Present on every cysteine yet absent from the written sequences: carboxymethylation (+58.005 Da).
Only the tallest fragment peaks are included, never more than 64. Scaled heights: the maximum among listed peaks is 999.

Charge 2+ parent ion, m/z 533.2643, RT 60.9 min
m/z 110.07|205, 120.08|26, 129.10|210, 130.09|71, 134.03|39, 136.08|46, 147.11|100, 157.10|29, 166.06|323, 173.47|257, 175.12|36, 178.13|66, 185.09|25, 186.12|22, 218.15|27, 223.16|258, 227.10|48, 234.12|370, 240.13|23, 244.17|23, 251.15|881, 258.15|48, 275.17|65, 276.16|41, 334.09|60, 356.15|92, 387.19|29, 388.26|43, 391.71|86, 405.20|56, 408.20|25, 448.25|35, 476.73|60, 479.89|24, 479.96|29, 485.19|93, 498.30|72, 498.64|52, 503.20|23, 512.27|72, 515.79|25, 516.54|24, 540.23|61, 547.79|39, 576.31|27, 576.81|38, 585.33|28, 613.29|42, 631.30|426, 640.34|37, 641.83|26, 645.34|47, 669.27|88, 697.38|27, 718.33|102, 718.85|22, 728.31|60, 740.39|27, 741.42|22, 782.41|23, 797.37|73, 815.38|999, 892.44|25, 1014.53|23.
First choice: LHPSPEEEK, 0.99
Precursor mass error: +0.2 ppm; Matched intensity: 63%; Cleavages seen: 7 of 8; Protein match: Small ribosomal subunit protein eS27 (RPS27, P42677); Position in protein: 8-16; Taxon: Homo sapiens; Precursor neutral mass: 1064.514 Da
Identified fragments:
147.11 → y1
276.16 → y2
405.20 → y3
631.30 → y5
718.33 → y6
815.38 → y7
408.20 → y7^2
476.73 → y8^2
251.15 → b2
129.10 → y1-18
130.09 → y1-17
258.15 → y2-18
387.19 → y3-18
613.29 → y5-18
797.37 → y7-18
223.16 → a2
157.10 → internal PS-28
185.09 → internal PS
227.10 → internal PE
356.15 → internal PEE
485.19 → internal PEEE
540.23 → internal PSPEE
669.27 → internal PSPEEE
110.07 → imm H

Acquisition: Sample species: Homo sapiens. Sample conditions: material: immortalized podocytes, streptavidin pulldown. Cleaved with trypsin. Spectra were acquired on Orbitrap Fusion.